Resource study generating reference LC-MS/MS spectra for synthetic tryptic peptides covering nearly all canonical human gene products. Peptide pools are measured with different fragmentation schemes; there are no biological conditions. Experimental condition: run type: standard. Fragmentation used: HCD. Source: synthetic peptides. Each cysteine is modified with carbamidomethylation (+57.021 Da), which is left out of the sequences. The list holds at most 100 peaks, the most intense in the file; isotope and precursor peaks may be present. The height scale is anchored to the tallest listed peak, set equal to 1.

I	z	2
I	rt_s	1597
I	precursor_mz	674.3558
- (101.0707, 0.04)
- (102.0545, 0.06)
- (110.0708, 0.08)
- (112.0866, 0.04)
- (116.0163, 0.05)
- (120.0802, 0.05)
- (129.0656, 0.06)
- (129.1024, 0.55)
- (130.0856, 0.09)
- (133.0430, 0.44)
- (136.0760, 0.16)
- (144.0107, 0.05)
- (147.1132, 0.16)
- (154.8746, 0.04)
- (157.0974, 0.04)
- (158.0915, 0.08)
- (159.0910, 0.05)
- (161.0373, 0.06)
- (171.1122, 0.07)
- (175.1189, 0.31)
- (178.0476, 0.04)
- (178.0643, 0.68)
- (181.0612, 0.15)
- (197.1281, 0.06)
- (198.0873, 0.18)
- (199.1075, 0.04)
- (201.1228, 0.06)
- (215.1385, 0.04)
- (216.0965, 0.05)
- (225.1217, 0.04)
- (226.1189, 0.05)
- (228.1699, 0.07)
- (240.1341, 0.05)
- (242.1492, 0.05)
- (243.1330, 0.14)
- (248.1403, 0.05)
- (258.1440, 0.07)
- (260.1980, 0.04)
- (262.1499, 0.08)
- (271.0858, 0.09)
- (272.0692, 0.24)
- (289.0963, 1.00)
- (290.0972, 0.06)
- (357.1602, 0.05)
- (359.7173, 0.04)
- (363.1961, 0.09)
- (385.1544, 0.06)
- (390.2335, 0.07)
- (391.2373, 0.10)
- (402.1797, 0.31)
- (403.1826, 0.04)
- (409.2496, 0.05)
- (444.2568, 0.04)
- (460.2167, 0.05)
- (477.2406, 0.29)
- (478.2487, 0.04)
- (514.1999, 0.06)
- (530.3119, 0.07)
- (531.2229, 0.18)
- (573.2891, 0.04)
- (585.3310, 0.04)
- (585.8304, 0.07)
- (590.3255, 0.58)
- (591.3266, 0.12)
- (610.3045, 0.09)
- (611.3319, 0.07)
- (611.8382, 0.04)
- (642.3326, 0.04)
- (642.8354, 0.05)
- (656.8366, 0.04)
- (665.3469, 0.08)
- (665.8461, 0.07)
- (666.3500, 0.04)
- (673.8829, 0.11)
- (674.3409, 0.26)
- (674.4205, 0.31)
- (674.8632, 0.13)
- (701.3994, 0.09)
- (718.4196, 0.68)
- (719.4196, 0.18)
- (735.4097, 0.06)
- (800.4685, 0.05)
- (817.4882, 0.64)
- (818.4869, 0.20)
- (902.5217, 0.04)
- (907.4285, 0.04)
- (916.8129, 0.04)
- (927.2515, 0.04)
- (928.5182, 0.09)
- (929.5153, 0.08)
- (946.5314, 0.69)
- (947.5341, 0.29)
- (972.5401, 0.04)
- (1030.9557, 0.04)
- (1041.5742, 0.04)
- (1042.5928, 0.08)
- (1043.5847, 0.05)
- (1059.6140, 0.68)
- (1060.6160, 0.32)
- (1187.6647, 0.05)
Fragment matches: [(175.12, "y1 +R"), (262.15, "y2 +S"), (363.20, "y3 +T"), (477.24, "y4 +N"), (590.33, "y5 +L"), (718.42, "y6 +K"), (359.72, "y6^2+"), (817.49, "y7 +V"), (409.25, "y7^2+"), (946.53, "y8 +E"), (1059.61, "y9 +L"), (530.31, "y9^2+"), (1187.66, "y10 +Q"), (289.10, "b2 +CQ"), (402.18, "b3 +L"), (531.22, "b4 +E"), (158.09, "y1-17"), (460.22, "y4-17"), (701.40, "y6-17"), (800.47, "y7-17"), (928.52, "y8-18"), (1042.59, "y9-17"), (585.33, "y10-18^2+"), (585.83, "y10-17^2+"), (271.09, "b2-18"), (272.07, "b2-17"), (385.15, "b3-17"), (514.20, "b4-17"), (133.04, "a1"), (665.35, "precursor-18^2+"), (198.09, "int NT-18"), (215.14, "int LE-28"), (216.10, "int NT"), (225.12, "int LE-18"), (228.17, "int VK"), (242.15, "int QL"), (243.13, "int LE"), (101.07, "imm(Q)"), (102.05, "imm(E)"), (112.09, "imm(R-17)"), (290.10, "b2 isotope"), (403.18, "b3 isotope"), (478.25, "y4 isotope"), (591.33, "y5 isotope"), (665.85, "precursor-18^2+ isotope"), (666.35, "precursor-18^2+ 2nd isotope"), (719.42, "y6 isotope"), (818.49, "y7 isotope"), (929.52, "y8-18 isotope"), (947.53, "y8 isotope"), (1060.62, "y9 isotope")]
Candidates, best first:
* CQLEVKLNTSR (prob. 0.99)
Precursor mass error: -0.4 ppm; Share of listed intensity explained: 67%; Bond coverage: 10 of 10; Precursor neutral mass: 1346.697 Da; Order not fixed by the main ion series: none